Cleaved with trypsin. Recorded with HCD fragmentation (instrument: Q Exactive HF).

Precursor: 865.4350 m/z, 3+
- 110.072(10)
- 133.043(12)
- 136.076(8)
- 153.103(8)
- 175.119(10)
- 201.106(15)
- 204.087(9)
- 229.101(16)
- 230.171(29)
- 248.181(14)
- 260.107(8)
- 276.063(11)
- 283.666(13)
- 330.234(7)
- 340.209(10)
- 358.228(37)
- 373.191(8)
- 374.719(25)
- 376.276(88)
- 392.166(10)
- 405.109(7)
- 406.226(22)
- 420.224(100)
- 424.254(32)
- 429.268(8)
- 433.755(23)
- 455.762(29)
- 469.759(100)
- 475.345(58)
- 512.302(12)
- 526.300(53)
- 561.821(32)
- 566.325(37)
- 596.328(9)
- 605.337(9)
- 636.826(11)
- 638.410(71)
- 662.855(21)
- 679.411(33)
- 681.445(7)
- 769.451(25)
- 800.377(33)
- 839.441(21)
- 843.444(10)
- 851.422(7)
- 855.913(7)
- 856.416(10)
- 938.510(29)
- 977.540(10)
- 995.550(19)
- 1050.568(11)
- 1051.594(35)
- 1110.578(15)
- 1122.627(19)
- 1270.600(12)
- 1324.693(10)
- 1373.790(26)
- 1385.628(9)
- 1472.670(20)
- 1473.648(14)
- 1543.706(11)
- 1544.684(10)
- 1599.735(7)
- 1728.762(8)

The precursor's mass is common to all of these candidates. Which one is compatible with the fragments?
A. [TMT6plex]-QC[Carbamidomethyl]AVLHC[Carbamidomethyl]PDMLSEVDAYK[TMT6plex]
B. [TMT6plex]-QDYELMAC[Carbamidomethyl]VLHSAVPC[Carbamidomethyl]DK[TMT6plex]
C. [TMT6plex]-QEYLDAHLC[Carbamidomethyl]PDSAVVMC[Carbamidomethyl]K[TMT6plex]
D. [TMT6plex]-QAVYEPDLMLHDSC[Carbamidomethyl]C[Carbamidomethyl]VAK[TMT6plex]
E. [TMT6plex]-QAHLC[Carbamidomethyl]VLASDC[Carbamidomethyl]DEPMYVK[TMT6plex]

The answer is E. Matched b and y ions stand at 4 for A, 2 for B, 2 for C, 3 for D and 30 for E.

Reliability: high, 99%
Annotated peaks:
m/z 110.072: H immonium
m/z 133.043: C(cam) immonium
m/z 136.076: Y immonium
m/z 201.106: int. PM-CO
m/z 229.101: int. PM
m/z 230.171: whole tag
m/z 260.107: int. C[Carbamidomethyl]V
m/z 276.063: int. DC[Carbamidomethyl]
m/z 283.666: b3++
m/z 330.234: a1+
m/z 340.209: b4++
m/z 358.228: b1+
m/z 373.191: int. LC[Carbamidomethyl]V
m/z 376.276: y1+
m/z 392.166: int. PMY
m/z 405.109: int. C[Carbamidomethyl]DE
m/z 420.224: b5++
m/z 429.268: b2+
m/z 433.755: y5++
m/z 469.759: b6++
m/z 475.345: y2+
m/z 526.300: b7++
m/z 561.821: b8++
m/z 566.325: b3+
m/z 596.328: b9-H2O++
m/z 605.337: b9++
m/z 638.410: y3+
m/z 662.855: b10++
m/z 679.411: b4+
m/z 769.451: y4+
m/z 800.377: b12++
m/z 839.441: b5+
m/z 938.510: b6+
m/z 977.540: y6-H2O+
m/z 995.550: y6+
m/z 1051.594: b7+
m/z 1110.578: y7+
m/z 1122.627: b8+
m/z 1270.600: y8+
m/z 1324.693: b10+
m/z 1385.628: y9+
m/z 1472.670: y10+
m/z 1543.706: y11+
m/z 1599.735: b12+